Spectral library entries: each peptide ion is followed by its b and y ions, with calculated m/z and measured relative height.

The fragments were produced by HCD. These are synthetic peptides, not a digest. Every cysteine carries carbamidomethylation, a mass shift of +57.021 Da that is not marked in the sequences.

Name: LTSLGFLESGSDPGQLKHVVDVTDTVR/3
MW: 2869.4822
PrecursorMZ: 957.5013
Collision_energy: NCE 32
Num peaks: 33
175.119 18 y1
215.139 16 b2
302.171 6 b3
375.235 25 y3
472.277 4 b5
490.262 2 y4
570.804 2 y10^2+
591.310 8 y5
619.345 6 b6
634.852 2 y11^2+
690.378 29 y6
691.394 13 y12^2+
732.429 2 b7
805.405 17 y7
832.460 100 y15^2+
861.472 3 b8
889.973 3 y16^2+
904.473 23 y8
933.489 2 y17^2+
934.481 3 b18^2+
962.000 8 y18^2+
1003.542 17 y9
1005.516 20 y19^2+
1005.525 20 b10
1070.037 10 y20^2+
1126.579 9 y21^2+
1140.597 29 b22^2+
1140.601 29 y10
1200.114 3 y22^2+
1228.624 8 y23^2+
1268.696 9 y11
1381.780 5 y12
1663.913 5 y15

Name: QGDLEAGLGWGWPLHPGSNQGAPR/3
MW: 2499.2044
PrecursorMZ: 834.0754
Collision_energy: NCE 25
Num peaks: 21
301.114 5 b3
414.198 5 b4
442.223 5 y9^2+
510.752 5 y10^2+
543.241 8 b5
614.278 5 b6
615.821 49 y12^2+
708.860 15 y13^2+
737.371 49 y14^2+
784.384 15 b8
786.385 7 y8
830.411 30 y15^2+
858.921 100 y16^2+
883.438 43 y9
943.974 77 y18^2+
979.493 85 y19^2+
1044.014 30 y20^2+
1100.556 20 y21^2+
1158.069 7 y22^2+
1186.580 8 y23^2+
1230.634 15 y12

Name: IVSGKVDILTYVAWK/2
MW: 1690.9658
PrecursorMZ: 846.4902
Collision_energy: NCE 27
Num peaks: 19
147.113 31 y1
213.160 18 b2
333.192 57 y2
404.229 34 y3
485.308 19 b5
584.377 37 b6
696.898 6 y12^2+
699.404 10 b7
740.414 100 y13^2+
767.409 22 y6
789.948 29 y14^2+
812.488 10 b8
880.493 34 y7
993.577 9 y8
1108.604 46 y9
1189.683 9 b11
1207.672 51 y10
1359.788 10 b13
1479.821 10 y13

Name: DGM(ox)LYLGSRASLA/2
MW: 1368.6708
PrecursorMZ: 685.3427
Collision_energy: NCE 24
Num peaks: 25
173.056 1 b2
203.139 18 y2
290.171 4 y3
320.091 66 b3
361.208 3 y4
433.175 31 b4
505.242 9 b9^2+
517.309 9 y5
540.761 7 b10^2+
584.277 19 b11^2+
596.238 38 b5
599.318 6 y11^2+
604.341 11 y6
627.829 3 y12^2+
640.819 9 b12^2+
661.363 100 y7
709.323 22 b6
766.344 4 b7
774.447 87 y8
853.376 2 b8
937.510 59 y9
1009.477 7 b9
1050.594 27 y10
1080.514 9 b10
1167.546 17 b11

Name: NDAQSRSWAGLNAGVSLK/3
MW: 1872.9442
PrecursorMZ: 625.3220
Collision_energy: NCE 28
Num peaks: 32
147.113 10 y1
230.077 50 b2
260.197 6 y2
301.114 20 b3
344.703 2 y7^2+
347.229 16 y3
401.245 2 y8^2+
429.173 2 b4
446.297 4 y4
473.212 6 b8^2+
503.319 22 y5
508.731 5 b9^2+
537.242 6 b10^2+
574.356 23 y6
593.784 2 b11^2+
672.306 2 b6
679.881 5 y13^2+
686.324 2 b13^2+
688.399 56 y7
723.397 42 y14^2+
759.338 7 b7
787.426 71 y15^2+
801.483 11 y8
807.885 3 b16^2+
822.944 100 y16^2+
858.504 50 y9
880.458 27 y17^2+
929.541 25 y10
945.417 8 b8
1016.454 7 b9
1073.476 16 b10
1186.560 2 b11

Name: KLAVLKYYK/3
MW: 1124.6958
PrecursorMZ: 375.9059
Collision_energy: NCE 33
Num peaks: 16
147.113 65 y1
237.123 4 y3^2+
242.186 33 b2
310.176 83 y2
313.223 13 b3
357.713 9 y5^2+
407.247 11 y6^2+
412.292 23 b4
442.766 18 y7^2+
473.239 100 y3
499.308 7 y8^2+
525.376 5 b5
601.334 54 y4
714.419 57 y5
813.487 29 y6
884.524 23 y7

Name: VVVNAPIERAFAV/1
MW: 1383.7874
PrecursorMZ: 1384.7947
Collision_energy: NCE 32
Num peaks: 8
199.144 10 b2
483.293 9 b5
563.330 39 y5
902.509 14 y8
973.547 14 y9
978.573 30 b9
1267.716 10 b12
1285.726 100 y12

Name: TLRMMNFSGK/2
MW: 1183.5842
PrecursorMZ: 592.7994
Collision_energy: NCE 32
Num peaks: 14
147.113 93 y1
204.134 100 y2
215.139 10 b2
291.166 66 y3
371.240 21 b3
374.186 10 b6^2+
438.235 24 y4
552.278 17 y5
633.321 26 b5
747.364 80 b6
814.359 12 y7
894.432 44 b7
981.464 63 b8
1038.486 60 b9

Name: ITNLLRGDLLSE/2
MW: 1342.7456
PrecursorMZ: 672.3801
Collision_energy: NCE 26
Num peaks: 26
148.060 22 y1
215.139 13 b2
235.092 100 y2
329.182 8 b3
348.177 7 y3
442.253 10 b8^2+
442.266 10 b4
461.261 1 y4
498.795 10 b9^2+
555.338 5 b10^2+
555.350 5 b5
565.314 1 y10^2+
598.854 6 b11^2+
615.838 1 y11^2+
633.309 1 y6
711.451 6 b6
768.473 1 b7
789.410 7 y7
883.500 16 b8
902.494 13 y8
996.584 43 b9
1015.578 5 y9
1109.668 68 b10
1129.621 18 y10
1196.700 9 b11
1230.669 6 y11

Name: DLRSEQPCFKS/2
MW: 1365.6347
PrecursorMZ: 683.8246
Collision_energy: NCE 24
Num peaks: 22
106.050 1 y1
229.118 4 b2
234.145 22 y2
365.180 3 b6^2+
381.213 10 y3
385.219 4 b3
413.706 5 b7^2+
472.251 1 b4
493.722 7 b8^2+
541.244 3 y4
567.256 12 b9^2+
569.769 5 y9^2+
601.294 14 b5
626.311 100 y10^2+
631.303 14 b10^2+
638.297 36 y5
729.353 71 b6
766.355 4 y6
826.405 2 b7
982.430 3 y8
986.436 23 b8
1133.504 36 b9

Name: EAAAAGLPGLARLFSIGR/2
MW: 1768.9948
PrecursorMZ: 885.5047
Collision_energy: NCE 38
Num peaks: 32
175.119 87 y1
201.087 56 b2
232.140 25 y2
272.124 100 b3
343.161 51 b4
345.224 13 y3
414.198 13 b5
432.257 20 y4
471.220 58 b6
516.819 6 y9^2+
579.325 19 y5
584.304 15 b7
593.856 91 y11^2+
650.398 19 y12^2+
678.909 23 y13^2+
692.409 33 y6
714.428 21 y14^2+
749.946 22 y15^2+
785.465 24 y16^2+
820.983 71 y17^2+
848.510 3 y7
919.547 5 y8
1032.631 2 y9
1078.600 8 b12
1089.653 5 y10
1186.705 41 y11
1299.790 2 y12
1338.753 5 b14
1356.811 10 y13
1425.785 4 b15
1427.848 6 y14
1595.890 9 b17

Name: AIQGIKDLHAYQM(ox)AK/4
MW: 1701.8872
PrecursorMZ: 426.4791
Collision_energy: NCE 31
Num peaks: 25
147.113 79 y1
185.128 33 b2
218.150 18 y2
313.187 8 b3
364.176 5 y6^2+
365.185 17 y3
370.208 7 b4
432.705 63 y7^2+
464.243 17 y12^3+
488.782 5 b9^2+
489.247 67 y8^2+
493.244 24 y4
495.922 6 b13^3+
506.929 15 y13^3+
544.624 17 y14^3+
546.761 22 y9^2+
610.808 50 y10^2+
656.307 54 y5
667.350 14 y11^2+
695.861 61 y12^2+
727.344 100 y6
759.890 7 y13^2+
864.403 8 y7
977.487 7 y8
1092.514 8 y9